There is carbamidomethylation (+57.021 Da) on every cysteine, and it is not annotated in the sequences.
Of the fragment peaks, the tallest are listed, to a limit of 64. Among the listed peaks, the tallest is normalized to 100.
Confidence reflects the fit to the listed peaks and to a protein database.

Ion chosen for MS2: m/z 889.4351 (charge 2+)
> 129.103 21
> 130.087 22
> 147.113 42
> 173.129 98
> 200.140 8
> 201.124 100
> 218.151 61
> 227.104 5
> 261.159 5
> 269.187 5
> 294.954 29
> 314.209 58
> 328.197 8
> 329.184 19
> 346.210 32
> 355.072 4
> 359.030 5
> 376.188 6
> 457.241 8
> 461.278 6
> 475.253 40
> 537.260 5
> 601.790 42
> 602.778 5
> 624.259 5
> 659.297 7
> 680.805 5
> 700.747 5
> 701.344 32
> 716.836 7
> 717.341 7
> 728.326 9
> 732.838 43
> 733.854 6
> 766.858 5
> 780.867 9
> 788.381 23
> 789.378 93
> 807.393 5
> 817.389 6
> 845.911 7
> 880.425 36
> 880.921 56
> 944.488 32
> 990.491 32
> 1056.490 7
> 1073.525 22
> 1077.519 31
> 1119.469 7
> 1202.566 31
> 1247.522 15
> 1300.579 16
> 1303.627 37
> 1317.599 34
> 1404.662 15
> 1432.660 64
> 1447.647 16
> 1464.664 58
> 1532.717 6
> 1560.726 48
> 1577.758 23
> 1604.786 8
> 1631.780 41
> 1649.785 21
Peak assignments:
147.113 y1
218.151 y2
346.210 y3
475.253 y4
701.344 y6
788.381 y7
944.488 y8
1073.525 y9
537.260 y9++
1202.566 y10
601.790 y10++
1317.599 y11
659.297 y11++
1464.664 y12
732.838 y12++
1577.758 y13
789.378 y13++
845.911 y14++
201.124 b2
314.209 b3
461.278 b4
990.491 b8
1077.519 b9
1303.627 b11
1432.660 b12
716.836 b12++
1560.726 b13
780.867 b13++
1631.780 b14
129.103 y1-H2O
130.087 y1-NH3
200.140 y2-H2O
328.197 y3-H2O
329.184 y3-NH3
457.241 y4-H2O
1056.490 y9-NH3
1300.579 y11-NH3
1447.647 y12-NH3
173.129 a2
1404.662 a12
880.425 p-H2O++
880.921 p-NH3++
227.104 int PE
261.159 int IF
376.188 int IFD
717.341 b12++ M+1
Proposed peptide: SIIFDEERSPEEQAK
ID confidence: almost certain
Modifications: none
Formula: C76H120N20O29
Monoisotopic mass: 1776.8530 Da
Error: +1.5 ppm
Protein: Tetratricopeptide repeat protein 4 (TTC4, O95801)
Location: 66-80
Species: Homo sapiens
Order taken from the database: P10-E11

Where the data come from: The sample originates from Homo sapiens. Fragmentation = HCD.